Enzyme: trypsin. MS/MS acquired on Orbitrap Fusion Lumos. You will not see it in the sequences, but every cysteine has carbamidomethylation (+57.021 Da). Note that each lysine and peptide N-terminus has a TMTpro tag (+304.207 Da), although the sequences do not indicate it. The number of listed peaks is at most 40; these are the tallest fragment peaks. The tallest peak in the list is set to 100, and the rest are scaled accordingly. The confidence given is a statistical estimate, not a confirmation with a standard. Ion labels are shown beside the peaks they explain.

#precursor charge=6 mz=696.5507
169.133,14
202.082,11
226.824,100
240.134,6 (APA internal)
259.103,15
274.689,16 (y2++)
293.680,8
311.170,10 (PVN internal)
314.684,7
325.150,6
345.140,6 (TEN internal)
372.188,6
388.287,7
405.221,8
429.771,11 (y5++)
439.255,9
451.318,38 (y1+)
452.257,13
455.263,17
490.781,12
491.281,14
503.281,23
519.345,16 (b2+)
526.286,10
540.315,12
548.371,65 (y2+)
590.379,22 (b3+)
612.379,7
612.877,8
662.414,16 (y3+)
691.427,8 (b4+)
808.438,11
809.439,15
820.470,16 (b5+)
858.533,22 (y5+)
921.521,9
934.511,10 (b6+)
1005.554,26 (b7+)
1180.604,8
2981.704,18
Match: TIATENAPAAIGPYVQGVDLGNM(ox)IITSGQIPVNPK (probable, 90%)
Mods: oxidation on M23 | Cleavages seen: 10 of 34 | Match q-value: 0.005